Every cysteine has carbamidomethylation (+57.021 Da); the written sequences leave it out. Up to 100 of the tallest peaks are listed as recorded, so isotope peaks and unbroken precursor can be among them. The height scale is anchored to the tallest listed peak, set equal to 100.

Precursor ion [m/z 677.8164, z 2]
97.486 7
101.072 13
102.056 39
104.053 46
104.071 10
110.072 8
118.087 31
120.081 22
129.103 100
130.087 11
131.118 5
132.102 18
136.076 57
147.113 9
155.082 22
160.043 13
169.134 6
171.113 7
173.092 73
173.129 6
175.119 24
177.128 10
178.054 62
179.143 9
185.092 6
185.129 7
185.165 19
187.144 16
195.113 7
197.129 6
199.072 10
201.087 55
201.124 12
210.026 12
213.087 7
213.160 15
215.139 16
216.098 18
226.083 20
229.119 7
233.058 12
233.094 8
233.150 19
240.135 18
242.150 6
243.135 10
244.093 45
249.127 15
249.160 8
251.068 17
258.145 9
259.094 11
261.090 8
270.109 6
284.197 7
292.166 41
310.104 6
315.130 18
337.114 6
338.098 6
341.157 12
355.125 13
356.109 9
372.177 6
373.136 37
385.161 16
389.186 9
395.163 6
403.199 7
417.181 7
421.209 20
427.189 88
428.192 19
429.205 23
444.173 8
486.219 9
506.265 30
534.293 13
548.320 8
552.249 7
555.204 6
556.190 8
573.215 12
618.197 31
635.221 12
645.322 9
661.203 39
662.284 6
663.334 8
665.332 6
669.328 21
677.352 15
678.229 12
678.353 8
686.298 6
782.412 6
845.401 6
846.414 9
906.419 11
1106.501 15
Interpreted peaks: imm(E) at 102.056; imm(M) at 104.053; y1 at 118.087; imm(Y) at 136.076; a2 at 173.092; b2 at 201.087; y2 at 249.127; b3 at 315.130; int(ENE-H2O) at 355.125; int(EEI) at 372.177; int(ENE) at 373.136; int(KEM) at 389.186; int(YKE-H2O) at 403.199; int(YKE) at 421.209; b4 at 444.173; int(NEEI) at 486.219; y4 at 506.265; int(EIYK) at 534.293; int(YKEM) at 552.249; b5-H2O at 555.204; b5-NH3 at 556.190; b5 at 573.215; y5 at 669.328; b6 at 686.298; y6 at 782.412; b9 at 1106.501
Match: AENEEIYKEMV (firm, 99%)
Modified residues: none; Elemental formula: C58H91N13O22S; Calculated monoisotopic mass: 1353.6122 Da; Precursor error: +4.4 ppm; Explained intensity: 33%; Backbone bonds with an ion: 8 of 10; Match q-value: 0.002; Order not fixed by the main ion series: A1-E2, K8-E9

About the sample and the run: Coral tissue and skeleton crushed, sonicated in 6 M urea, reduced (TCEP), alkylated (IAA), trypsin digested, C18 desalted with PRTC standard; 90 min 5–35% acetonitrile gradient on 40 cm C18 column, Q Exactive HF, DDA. Recorded for this sample: organism: Montipora capitata; material: coral tissue and skeletal matrix. The digesting enzyme was trypsin. MS2 fragmentation method: HCD.